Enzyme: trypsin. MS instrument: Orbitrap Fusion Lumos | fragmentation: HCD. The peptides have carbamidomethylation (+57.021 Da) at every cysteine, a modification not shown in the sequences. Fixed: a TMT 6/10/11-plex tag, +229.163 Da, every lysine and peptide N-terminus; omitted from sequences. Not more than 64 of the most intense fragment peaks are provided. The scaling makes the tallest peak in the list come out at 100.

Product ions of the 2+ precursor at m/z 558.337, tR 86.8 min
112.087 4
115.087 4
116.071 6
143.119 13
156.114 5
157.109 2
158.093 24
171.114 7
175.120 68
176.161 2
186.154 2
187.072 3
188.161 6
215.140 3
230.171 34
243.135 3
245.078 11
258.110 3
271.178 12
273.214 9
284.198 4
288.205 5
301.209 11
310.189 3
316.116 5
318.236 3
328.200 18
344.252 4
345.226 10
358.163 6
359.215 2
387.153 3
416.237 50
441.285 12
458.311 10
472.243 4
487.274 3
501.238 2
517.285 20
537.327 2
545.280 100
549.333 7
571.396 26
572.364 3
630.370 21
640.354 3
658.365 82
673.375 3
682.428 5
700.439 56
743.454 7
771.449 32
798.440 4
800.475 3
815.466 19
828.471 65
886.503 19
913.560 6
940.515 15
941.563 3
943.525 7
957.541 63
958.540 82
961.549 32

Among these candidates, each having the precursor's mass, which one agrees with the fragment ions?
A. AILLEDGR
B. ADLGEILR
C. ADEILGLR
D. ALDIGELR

Candidate C, ADEILGLR. b and y ions matched: 4 for A, 8 for B, 14 for C and 6 for D.

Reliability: very high
Identified fragments:
  545.280 b3
  658.365 b4
  175.120 y1
  828.471 b6
  700.439 y6
  416.237 b2
  230.171 intact tag
  771.449 b5
  571.396 y5
  158.093 y1-NH3
  630.370 a4
  517.285 a3
  815.466 y7
  328.200 y3-NH3
  143.119 int(LG-CO)
  271.178 y2-NH3
  441.285 y4-NH3
  301.209 b1
  245.078 int(DE)
  345.226 y3
  458.311 y4
  273.214 a1
  743.454 a5
  171.114 int(LG)
  549.333 parent-H2O++
  358.163 int(DEI)
  913.560 a7
  682.428 y6-H2O
  288.205 y2
  112.087 immonium R-NH3
  284.198 int(ILG)
  798.440 y7-NH3
  800.475 a6
  640.354 b4-H2O
  941.563 b7
  243.135 int(EI)
  215.140 int(EI-CO)
  157.109 y1-H2O